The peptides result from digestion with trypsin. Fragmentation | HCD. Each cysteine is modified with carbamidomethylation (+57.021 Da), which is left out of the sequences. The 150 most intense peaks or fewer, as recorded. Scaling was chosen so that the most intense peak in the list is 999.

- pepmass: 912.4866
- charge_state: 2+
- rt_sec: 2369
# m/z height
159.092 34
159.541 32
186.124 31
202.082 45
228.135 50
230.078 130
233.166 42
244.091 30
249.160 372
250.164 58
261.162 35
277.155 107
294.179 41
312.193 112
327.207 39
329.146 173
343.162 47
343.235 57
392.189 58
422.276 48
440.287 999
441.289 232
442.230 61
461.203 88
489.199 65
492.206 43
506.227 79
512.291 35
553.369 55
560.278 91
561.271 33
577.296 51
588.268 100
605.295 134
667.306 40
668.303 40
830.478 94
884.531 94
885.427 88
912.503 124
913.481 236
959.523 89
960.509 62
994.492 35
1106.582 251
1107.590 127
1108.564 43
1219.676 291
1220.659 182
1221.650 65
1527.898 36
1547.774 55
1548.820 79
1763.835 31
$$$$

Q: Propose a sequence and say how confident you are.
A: YIDNVLFEYNLPPVK
Reliability: very high, 99%

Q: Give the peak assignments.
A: 343.235 = y3 | 440.287 = y4 | 553.369 = y5 | 830.478 = y7 | 959.523 = y8 | 1106.582 = y9 | 1219.676 = y10 | 277.155 = b2 | 506.227 = b4 | 605.295 = b5 | 994.492 = b8 | 422.276 = y4-18 | 489.199 = b4-17 | 588.268 = b5-17 | 249.160 = a2 | 577.296 = a5 | 202.082 = int. DN-28 | 228.135 = int. NL | 230.078 = int. DN | 233.166 = int. LF-28 | 261.162 = int. LF | 329.146 = int. DNV | 343.162 = int. IDN | 442.230 = int. IDNV | 250.164 = a2 M+1 | 441.289 = y4 M+1 | 1107.590 = y9 M+1

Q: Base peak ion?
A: It is y4 at m/z 440.287: the last 4 residues (PPVK), charge 1+.

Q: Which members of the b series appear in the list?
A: b2, b4, b5 and b8.

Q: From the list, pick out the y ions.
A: y3, y4, y5, y7, y8, y9 and y10.

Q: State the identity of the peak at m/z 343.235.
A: m/z 343.235 is y3: the last 3 residues (PVK), charge 1+.